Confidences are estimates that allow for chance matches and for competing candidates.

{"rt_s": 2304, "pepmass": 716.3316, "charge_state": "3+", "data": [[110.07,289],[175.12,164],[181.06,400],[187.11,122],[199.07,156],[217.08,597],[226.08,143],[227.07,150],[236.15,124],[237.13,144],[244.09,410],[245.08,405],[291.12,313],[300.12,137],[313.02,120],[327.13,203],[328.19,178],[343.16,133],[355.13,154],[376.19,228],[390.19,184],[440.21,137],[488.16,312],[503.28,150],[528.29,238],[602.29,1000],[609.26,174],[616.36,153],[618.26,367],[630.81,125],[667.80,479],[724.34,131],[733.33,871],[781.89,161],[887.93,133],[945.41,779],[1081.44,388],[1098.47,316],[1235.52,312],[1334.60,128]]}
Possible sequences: {"DEQDVLLVHH[+15.9949]PDMPENSR": "likely", "DEQDVLLVHHPDM[+15.9949]PENSR": "long shot"}
These differ only in where the modification sits.
Neutral mass: 2145.973 Da
Fragment assignments under the best match: 175.12 is y1+, 376.19 is y3+, 602.29 is y5+, 733.33 is y6+, 945.41 is y8+, 1098.47 is y9+, 1235.52 is y10+, 618.26 is y10++, 1334.60 is y11+, 667.80 is y11++, 724.34 is y12++, 887.93 is y15++, 245.08 is b2+, 488.16 is b4+, 1081.44 is y9-NH3+, 609.26 is y10-H2O++, 227.07 is b2-H2O+, 355.13 is b3-H2O+, 217.08 is a2+, 237.13 is internal-VH, 244.09 is internal-QD, 291.12 is internal-HH[+15.9949], 328.19 is internal-DVL, 343.16 is internal-QDV, 390.19 is internal-VHH[+15.9949], 503.28 is internal-LVHH[+15.9949], 110.07 is H immonium

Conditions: The material is from Homo sapiens. Digestion was done with trypsin. Fragmented using HCD.